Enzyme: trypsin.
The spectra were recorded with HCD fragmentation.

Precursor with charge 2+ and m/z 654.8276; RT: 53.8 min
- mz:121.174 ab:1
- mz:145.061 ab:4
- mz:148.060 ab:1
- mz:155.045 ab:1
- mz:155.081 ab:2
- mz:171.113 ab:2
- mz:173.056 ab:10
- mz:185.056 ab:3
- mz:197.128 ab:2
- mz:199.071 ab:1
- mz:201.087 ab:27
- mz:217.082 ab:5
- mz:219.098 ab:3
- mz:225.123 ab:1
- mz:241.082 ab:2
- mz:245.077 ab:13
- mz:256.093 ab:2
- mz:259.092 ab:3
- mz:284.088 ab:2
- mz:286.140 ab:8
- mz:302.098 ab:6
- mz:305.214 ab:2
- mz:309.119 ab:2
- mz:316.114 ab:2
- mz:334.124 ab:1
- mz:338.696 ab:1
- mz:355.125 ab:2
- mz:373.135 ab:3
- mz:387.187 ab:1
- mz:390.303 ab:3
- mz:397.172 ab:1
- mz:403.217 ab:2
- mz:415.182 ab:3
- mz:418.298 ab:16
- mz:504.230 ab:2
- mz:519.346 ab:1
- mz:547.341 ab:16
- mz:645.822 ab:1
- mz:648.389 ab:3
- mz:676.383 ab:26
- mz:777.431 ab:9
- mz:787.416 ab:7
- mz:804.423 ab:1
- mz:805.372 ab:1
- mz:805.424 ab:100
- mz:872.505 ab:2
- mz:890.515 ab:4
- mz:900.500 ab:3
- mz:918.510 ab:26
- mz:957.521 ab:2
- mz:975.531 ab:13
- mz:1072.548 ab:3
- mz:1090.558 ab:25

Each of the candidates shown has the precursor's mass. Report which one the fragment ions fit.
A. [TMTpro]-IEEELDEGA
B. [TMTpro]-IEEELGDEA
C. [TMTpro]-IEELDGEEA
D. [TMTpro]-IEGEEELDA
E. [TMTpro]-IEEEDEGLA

The answer is B.

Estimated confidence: 99%
Identified fragments: 219.098 [y2] | 334.124 [y3] | 504.230 [y5] | 418.298 [b1] | 547.341 [b2] | 676.383 [b3] | 805.424 [b4] | 918.510 [b5] | 975.531 [b6] | 1090.558 [b7] | 201.087 [y2-18] | 316.114 [y3-18] | 373.135 [y4-18] | 787.416 [b4-18] | 900.500 [b5-18] | 957.521 [b6-18] | 1072.548 [b7-18] | 390.303 [a1] | 519.346 [a2] | 648.389 [a3] | 777.431 [a4] | 890.515 [a5] | 645.822 [parent-18^2] | 145.061 [int(GD-28)] | 171.113 [int(LG)] | 173.056 [int(GD)] | 217.082 [int(DE-28)] | 241.082 [int(EE-18)] | 245.077 [int(DE)] | 259.092 [int(EE)] | 284.088 [int(GDE-18)] | 286.140 [int(LGD)] | 302.098 [int(GDE)] | 415.182 [int(ELGD)] | 305.214 [intact tag]